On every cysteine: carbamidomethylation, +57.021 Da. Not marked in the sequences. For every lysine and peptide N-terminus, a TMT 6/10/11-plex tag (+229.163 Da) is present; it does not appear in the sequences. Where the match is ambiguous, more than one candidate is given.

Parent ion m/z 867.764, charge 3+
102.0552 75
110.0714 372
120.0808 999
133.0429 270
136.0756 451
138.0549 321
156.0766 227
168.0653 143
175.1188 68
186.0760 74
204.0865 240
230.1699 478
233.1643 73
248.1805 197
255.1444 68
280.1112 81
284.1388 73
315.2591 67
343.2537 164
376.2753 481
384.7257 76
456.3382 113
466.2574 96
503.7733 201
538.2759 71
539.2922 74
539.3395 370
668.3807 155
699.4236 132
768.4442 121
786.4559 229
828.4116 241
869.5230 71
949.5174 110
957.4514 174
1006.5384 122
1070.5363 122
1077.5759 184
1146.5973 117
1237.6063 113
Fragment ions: 102.0552 (E immonium), 120.0808 (F immonium), 133.0429 (C(cam) immonium), 136.0756 (Y immonium), 230.1699 (cleaved tag), 315.2591 (a1), 343.2537 (b1), 376.2753 (y1), 456.3382 (b2), 539.3395 (y2), 668.3807 (y3), 699.4236 (b4), 768.4442 (b5-H2O), 786.4559 (b5), 828.4116 (y4), 949.5174 (b6), 957.4514 (y5), 1006.5384 (b7), 1070.5363 (y6), 1077.5759 (b8), 1237.6063 (b9)
Possible sequences:
1) IINESYGACFFLECEYK, probability 99%
Molecular formula: C113[13C]8H179N23[15N]2O34S2
Share of listed intensity explained: 66%
Backbone bonds with an ion: 14 of 16
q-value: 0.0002

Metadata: In terms of species, the sample is from Oreochromis niloticus niloticus. Experimental condition: fraction: 10. Cleaved with trypsin. For these measurements the instrument was Q Exactive and fragmentation was done by HCD.